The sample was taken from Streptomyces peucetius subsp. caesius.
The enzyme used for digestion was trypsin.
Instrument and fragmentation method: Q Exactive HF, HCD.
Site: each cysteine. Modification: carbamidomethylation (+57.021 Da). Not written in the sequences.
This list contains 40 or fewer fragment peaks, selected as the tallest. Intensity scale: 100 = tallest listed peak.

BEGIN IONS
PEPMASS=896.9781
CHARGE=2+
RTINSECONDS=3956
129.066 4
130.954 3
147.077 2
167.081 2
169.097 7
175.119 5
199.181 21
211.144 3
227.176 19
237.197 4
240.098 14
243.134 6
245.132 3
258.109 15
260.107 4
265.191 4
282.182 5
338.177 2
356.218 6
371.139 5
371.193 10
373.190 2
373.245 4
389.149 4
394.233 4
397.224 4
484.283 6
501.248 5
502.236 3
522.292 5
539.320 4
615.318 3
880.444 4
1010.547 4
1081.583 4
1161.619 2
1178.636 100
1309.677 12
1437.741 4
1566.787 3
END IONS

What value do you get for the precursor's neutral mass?
By the relation M = (m/z − 1.00728) × 2, M is 1791.942 Da.

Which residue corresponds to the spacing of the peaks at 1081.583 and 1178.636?
Measured gap 97.053 versus residue mass 97.053: a match to proline (P).

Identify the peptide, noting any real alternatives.
LLEQMPAIPLWYYR
Reliability: high, 99%
Alternatives: none close

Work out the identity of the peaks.
169.10 = int(PA) | 175.12 = y(1)+ | 199.18 = a(2)+ | 211.14 = int(IP) | 227.18 = b(2)+ | 240.10 = int(EQ-H2O) | 243.13 = int(LE) | 258.11 = int(EQ) | 260.11 = int(QM) | 282.18 = int(PAI) | 356.22 = b(3)+ | 371.14 = int(EQM-H2O) | 371.19 = int(LEQ) | 389.15 = int(EQM) | 397.22 = int(PLW) | 501.25 = y(3)+ | 502.24 = int(LEQM) | 615.32 = b(5)+ | 880.44 = y(6)-NH3+ | 1010.55 = y(7)+ | 1081.58 = y(8)+ | 1161.62 = y(9)-NH3+ | 1178.64 = y(9)+ | 1309.68 = y(10)+ | 1437.74 = y(11)+ | 1566.79 = y(12)+

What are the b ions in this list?
b2, b3 and b5.

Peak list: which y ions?
y1, y3, y7, y8, y9, y10, y11 and y12.